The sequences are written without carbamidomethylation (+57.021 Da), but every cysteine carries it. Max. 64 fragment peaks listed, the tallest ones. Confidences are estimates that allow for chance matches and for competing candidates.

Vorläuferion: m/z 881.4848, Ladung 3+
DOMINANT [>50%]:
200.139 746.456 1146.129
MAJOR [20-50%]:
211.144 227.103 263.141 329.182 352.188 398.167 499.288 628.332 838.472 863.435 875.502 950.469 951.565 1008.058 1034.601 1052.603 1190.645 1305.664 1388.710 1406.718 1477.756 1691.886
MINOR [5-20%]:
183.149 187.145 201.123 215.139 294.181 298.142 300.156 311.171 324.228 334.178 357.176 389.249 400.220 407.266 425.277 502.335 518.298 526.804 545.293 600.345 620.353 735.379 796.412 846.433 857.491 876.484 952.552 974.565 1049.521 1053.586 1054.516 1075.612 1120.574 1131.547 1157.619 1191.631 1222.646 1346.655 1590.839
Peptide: AKEAVEPLITLATDDTVEPFLNKK (prob. 0.99)
PTMs: none
Precursor mass error: +4.2 ppm
Intensity explained: 63%
Bond coverage: 18 of 23
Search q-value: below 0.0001
Organism: Myxococcus xanthus
Neutral mass: 2641.433 Da
Fragment ions: 183.149 (internal PL-CO), 187.145 (internal IT-CO), 200.139 (b2), 201.123 (internal TV), 211.144 (internal PL), 215.139 (internal IT), 227.103 (internal EP), 300.156 (internal EAV), 311.171 (b3-H2O), 324.228 (internal PLI), 329.182 (b3), 389.249 (y3), 400.220 (b4), 425.277 (internal PLIT), 499.288 (b5), 502.335 (y4), 526.804 (b10²⁺), 628.332 (b6), 746.456 (y6), 838.472 (b8), 857.491 (y7-H2O), 875.502 (y7), 951.565 (b9), 974.565 (y8), 1008.058 (y18²⁺), 1034.601 (b10-H2O), 1052.603 (b10), 1075.612 (y9), 1157.619 (y21²⁺), 1190.645 (y10), 1305.664 (y11), 1388.710 (y12-H2O), 1406.718 (y12), 1477.756 (y13), 1590.839 (y14), 1691.886 (y15)

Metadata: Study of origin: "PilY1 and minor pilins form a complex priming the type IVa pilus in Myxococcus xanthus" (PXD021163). Taxon: Myxococcus xanthus DK 1622. Sample details: strain: DK1622 derivative. Digest: trypsin. Source instrument: Q Exactive.